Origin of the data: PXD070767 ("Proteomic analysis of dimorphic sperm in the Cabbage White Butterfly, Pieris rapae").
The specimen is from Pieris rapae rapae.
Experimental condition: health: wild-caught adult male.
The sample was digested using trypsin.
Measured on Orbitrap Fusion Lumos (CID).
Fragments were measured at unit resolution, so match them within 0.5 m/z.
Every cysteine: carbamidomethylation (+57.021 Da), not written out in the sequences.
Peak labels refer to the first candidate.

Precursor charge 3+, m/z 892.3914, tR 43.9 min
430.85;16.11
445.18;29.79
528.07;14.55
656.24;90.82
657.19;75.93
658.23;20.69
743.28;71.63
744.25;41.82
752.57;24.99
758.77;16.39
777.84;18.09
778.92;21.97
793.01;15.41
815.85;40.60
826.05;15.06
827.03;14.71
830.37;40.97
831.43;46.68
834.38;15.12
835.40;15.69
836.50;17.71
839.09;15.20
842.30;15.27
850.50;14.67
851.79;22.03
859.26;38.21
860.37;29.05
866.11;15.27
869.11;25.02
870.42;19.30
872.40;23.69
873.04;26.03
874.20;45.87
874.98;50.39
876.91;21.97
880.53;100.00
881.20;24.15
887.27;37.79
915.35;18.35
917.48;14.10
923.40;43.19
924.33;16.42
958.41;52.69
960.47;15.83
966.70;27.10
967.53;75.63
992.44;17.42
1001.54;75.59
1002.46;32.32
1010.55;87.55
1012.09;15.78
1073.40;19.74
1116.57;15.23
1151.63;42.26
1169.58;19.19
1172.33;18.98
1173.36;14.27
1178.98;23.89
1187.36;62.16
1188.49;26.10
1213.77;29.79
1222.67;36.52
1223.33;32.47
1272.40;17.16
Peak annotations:
m/z 445.18: y5
m/z 656.24: y7 +PN
m/z 743.28: y8 +S
m/z 830.37: y9 +S
m/z 887.27: y10 +G
m/z 958.41: y11 +A
m/z 752.57: y16++
m/z 1073.40: b10
m/z 1172.33: b11 +V
m/z 758.77: b14++ +VED
m/z 815.85: b15++ +D
m/z 859.26: b16++ +S
m/z 923.40: b18++ +AG
m/z 966.70: b19++ +S
m/z 1010.55: b20++ +S
m/z 1151.63: b23++ +PNA
m/z 1222.67: b25++ +AA
m/z 850.50: b16-H2O++
m/z 1001.54: b20-H2O++
m/z 744.25: y8 13C
m/z 1173.36: b11 13C
Peptide candidates:
* NGEDAEEKEAVVEDDSAGSSPNAAAGR (prob. 99%)
Mods: none; Intensity explained: 42%; Cleavages seen: 12 of 26; Order not fixed by the main ion series: N1-A10, V12-D14, P21-N22, G26-R27